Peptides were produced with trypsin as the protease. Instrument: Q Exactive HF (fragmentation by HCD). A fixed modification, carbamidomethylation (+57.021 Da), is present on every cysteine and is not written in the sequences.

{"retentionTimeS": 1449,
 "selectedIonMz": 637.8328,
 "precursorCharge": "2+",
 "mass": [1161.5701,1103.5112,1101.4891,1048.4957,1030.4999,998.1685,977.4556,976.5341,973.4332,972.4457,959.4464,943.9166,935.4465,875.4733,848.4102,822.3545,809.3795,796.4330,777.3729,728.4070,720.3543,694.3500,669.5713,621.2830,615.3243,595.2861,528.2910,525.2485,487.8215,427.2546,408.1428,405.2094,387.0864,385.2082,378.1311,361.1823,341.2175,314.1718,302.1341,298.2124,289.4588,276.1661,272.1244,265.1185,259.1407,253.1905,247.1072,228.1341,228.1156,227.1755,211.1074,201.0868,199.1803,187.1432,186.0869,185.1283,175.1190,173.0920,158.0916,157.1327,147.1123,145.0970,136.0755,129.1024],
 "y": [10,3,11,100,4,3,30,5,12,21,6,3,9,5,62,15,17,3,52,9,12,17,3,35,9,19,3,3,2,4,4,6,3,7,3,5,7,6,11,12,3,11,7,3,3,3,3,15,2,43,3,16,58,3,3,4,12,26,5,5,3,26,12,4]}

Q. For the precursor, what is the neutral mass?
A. 1273.651 Da, the result of (m/z minus 1.00728) times 2.

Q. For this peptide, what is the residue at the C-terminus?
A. R, arginine.

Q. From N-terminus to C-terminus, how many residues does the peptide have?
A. Length: 12 residues.

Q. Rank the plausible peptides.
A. ILAEAGVSEETR
Assignment confidence: very high, 99%

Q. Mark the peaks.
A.
- int. LA-CO, 157.1327
- y1-NH3, 158.0916
- int. AE-CO, 173.0920
- y1, 175.1190
- int. LA, 185.1283
- a2, 199.1803
- int. AE, 201.0868
- b2, 227.1755
- int. AGV, 228.1341
- y2-NH3, 259.1407
- int. AEA, 272.1244
- y2, 276.1661
- b3, 298.2124
- int. LAE, 314.1718
- int. LAEA, 385.2082
- y3, 405.2094
- b4, 427.2546
- y5, 621.2830
- y6, 720.3543
- y7, 777.3729
- y8, 848.4102
- y9-H2O, 959.4464
- y9, 977.4556
- y10, 1048.4957
- y11, 1161.5701

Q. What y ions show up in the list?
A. y1, y2, y3, y5, y6, y7, y8, y9, y10 and y11.